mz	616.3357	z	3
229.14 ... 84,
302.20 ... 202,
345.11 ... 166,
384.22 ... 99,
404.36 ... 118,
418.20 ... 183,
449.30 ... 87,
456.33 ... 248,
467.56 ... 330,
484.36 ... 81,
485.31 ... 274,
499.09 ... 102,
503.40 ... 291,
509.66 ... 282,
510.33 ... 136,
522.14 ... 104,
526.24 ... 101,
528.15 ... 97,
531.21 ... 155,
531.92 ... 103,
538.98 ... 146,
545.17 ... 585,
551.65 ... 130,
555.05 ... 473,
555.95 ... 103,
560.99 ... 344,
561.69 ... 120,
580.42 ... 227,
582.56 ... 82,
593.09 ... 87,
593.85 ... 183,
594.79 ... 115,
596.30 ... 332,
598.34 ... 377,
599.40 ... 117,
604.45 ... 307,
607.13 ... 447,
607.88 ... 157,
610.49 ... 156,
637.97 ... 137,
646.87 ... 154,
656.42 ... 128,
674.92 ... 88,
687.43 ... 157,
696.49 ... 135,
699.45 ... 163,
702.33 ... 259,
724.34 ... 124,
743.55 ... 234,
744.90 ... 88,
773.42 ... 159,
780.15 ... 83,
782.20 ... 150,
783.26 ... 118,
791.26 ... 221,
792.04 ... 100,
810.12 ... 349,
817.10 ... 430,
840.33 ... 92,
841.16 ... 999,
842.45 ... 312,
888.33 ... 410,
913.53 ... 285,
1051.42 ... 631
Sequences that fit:
1) TLFHQAHVAGETVARPL, near certain, 99%
Cleavages seen: 11 of 16 | Protein: Lysosomal alpha-glucosidase (GAA, P10253) | Organism: Homo sapiens
Interpreted peaks:
229.14 → y2 +PL
456.33 → y4 +AR
656.42 → y6 +TV
842.45 → y8 +GE
913.53 → y9 +A
674.92 → y13++
743.55 → y14++ +H
817.10 → y15++ +F
545.17 → y15+++
499.09 → b4
418.20 → b7++ +QAH
467.56 → b8++ +V
503.40 → b9++ +A
531.92 → b10++ +G
596.30 → b11++ +E
646.87 → b12++ +T
696.49 → b13++ +V
810.12 → b15++ +AR
637.97 → b12-H2O++

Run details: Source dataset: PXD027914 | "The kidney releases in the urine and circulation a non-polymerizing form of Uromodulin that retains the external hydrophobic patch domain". Taxon: Homo sapiens. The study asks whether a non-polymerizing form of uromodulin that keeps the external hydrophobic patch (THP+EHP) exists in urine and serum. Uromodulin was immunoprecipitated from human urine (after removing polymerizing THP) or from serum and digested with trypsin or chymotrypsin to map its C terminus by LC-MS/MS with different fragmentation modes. Enzymatic digestion was performed using chymotrypsin. Precursor fragmentation: CID. MS2 resolution: low (0.5 m/z tolerance).